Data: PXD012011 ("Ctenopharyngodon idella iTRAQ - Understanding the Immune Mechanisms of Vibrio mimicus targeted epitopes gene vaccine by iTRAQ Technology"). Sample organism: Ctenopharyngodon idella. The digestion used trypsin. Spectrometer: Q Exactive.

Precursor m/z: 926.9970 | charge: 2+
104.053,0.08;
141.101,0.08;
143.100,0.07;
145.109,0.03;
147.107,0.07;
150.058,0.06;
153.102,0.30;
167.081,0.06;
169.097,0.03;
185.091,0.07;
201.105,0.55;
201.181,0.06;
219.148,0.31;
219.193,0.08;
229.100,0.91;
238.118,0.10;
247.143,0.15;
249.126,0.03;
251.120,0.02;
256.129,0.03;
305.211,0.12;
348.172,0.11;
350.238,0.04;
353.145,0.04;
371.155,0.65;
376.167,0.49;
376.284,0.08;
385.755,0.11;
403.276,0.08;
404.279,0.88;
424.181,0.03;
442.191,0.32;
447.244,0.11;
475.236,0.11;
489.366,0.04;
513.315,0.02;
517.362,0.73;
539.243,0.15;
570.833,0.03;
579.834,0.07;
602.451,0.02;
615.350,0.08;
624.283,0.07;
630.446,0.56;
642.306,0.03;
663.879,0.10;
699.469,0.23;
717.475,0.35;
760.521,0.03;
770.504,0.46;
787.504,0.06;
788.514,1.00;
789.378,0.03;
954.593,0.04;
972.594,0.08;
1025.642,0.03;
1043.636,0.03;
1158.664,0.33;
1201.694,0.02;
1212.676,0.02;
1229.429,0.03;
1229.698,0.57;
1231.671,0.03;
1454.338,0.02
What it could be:
- [iTRAQ8plex]-VIISAPSADAPMFVM: confident, 99%
Mods: an iTRAQ 8-plex tag on the N-terminus | Intensity explained: 85% | Taxon: Ctenopharyngodon idella | Measured neutral mass: 1851.979 Da
Assignments: 104.053 (immonium M); 141.101 (int(AP-CO)); 150.058 (y1+); 167.081 (int(PS-H2O)); 169.097 (int(AP)); 185.091 (int(PS)); 201.105 (int(PM-CO)); 219.148 (int(FV-CO)); 229.100 (int(PM)); 238.118 (int(SAP-H2O)); 247.143 (int(FV)); 249.126 (y2+); 256.129 (int(SAP)); 305.211 (tag ion); 371.155 (int(PSAD)); 376.167 (int(PMF)); 376.284 (a1+); 404.279 (b1+); 442.191 (int(PSADA)); 475.236 (int(PMFV)); 489.366 (a2+); 517.362 (b2+); 539.243 (int(PSADAP)); 602.451 (a3+); 624.283 (y5+); 630.446 (b3+); 699.469 (b4-H2O+); 717.475 (b4+); 760.521 (a5+); 770.504 (b5-H2O+); 788.514 (b5+); 954.593 (b7-H2O+); 972.594 (b7+); 1043.636 (b8+); 1158.664 (b9+); 1229.698 (b10+)